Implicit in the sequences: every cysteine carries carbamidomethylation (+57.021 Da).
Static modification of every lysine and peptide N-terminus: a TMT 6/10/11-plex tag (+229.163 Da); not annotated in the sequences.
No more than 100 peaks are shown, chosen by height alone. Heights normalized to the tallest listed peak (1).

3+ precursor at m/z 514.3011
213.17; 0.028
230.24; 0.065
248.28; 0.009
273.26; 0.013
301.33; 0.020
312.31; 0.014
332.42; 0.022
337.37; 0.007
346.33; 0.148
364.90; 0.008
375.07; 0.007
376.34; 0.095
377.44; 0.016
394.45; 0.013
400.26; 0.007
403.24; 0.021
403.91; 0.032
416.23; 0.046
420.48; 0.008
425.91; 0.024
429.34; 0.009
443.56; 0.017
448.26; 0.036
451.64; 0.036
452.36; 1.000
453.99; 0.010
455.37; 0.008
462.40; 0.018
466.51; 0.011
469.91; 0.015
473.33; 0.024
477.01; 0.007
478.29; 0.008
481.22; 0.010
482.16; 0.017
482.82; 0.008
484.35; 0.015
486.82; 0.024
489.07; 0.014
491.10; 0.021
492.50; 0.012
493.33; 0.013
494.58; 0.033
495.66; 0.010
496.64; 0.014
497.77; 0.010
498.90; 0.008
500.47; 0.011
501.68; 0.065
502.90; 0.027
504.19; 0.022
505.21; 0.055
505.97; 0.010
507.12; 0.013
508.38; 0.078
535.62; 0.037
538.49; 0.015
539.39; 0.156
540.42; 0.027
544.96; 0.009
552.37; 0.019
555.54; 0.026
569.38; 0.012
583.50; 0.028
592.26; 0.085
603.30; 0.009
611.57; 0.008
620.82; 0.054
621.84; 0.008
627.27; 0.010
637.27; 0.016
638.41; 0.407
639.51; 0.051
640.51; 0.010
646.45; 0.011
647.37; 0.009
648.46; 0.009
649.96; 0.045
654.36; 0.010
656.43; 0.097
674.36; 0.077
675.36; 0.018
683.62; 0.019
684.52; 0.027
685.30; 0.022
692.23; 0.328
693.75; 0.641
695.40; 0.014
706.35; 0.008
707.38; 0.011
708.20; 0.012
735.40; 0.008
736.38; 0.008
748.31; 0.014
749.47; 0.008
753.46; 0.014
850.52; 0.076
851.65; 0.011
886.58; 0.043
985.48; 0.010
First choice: AFSRPDVYK
Confidence: high
Mods: only the fixed ones
Explained intensity: 44%
Species: Paratrimastix pyriformis
Precursor neutral mass: 1539.881 Da
Fragment matches: 346.33 = b4++, 376.34 = y1, 377.44 = y1 13C, 425.91 = y5++, 448.26 = b2, 452.36 = b6++, 539.39 = y2, 540.42 = y2 13C, 583.50 = b8++, 620.82 = y8++, 638.41 = y3, 639.51 = y3 13C, 850.52 = y5, 851.65 = y5 13C

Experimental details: Sample from Paratrimastix pyriformis. The proteins underwent trypsin digestion. The instrument was Orbitrap Fusion, and the fragmentation method was CID. Low-resolution MS/MS; allow 0.5 m/z on fragment masses.